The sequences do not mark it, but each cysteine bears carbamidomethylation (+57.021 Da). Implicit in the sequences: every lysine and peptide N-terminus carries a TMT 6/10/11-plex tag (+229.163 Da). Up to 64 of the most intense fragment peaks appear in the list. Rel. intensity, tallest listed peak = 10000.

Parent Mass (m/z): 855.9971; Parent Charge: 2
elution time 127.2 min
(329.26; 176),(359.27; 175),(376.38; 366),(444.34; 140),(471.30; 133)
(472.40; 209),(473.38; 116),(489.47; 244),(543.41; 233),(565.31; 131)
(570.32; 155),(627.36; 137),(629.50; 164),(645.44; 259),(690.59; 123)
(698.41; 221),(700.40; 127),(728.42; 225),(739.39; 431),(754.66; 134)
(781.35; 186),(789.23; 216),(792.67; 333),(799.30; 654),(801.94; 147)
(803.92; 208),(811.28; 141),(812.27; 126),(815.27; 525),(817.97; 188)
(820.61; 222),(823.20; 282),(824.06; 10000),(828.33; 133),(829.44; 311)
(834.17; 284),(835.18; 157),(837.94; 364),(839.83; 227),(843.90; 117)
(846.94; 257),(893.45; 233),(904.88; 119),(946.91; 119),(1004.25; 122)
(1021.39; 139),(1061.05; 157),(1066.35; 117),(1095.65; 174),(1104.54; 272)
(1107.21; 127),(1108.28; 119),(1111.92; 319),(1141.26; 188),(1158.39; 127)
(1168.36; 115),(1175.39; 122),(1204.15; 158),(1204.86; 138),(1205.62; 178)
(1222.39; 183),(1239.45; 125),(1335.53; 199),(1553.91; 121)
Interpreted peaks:
376.38  y1 +K
489.47  y2 +L
645.44  y4 +GV
792.67  y5 +F
893.45  y6 +T
543.41  b3 +ELA
846.94  precursor-H2O^2
Candidates, best first:
* ELAM[Oxidation]QTFGVLK 0.90
Formula: C72[13C]8H133N15[15N]2O21S
Calculated monoisotopic mass: 1709.9792 Da
Precursor mass error: +0.3 ppm
Organism: Homo sapiens
Observed mass: 1709.980 Da
Order taken from the database: E1-A3, M4-Q5, G8-V9

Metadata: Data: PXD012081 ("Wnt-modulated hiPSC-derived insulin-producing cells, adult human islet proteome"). Derived from Homo sapiens. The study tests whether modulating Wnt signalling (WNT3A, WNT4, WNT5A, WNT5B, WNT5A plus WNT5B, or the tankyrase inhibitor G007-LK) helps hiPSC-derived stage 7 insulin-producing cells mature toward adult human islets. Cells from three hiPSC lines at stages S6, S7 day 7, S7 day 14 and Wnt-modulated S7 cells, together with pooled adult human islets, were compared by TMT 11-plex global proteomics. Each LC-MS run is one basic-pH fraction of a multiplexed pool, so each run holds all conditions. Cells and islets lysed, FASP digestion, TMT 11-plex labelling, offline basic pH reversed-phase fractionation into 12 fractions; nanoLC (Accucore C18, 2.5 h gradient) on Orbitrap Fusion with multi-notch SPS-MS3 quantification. Experimental condition: run type: fraction series; material: hiPSC-derived pancreatic endocrine cells and adult pancreatic islets (mixed in TMT pool); extract: basic pH reversed-phase peptide fraction. The proteins were cleaved with trypsin. Acquisition details: instrument Orbitrap Fusion, fragmentation CID. Low-resolution MS/MS; allow 0.5 m/z on fragment masses.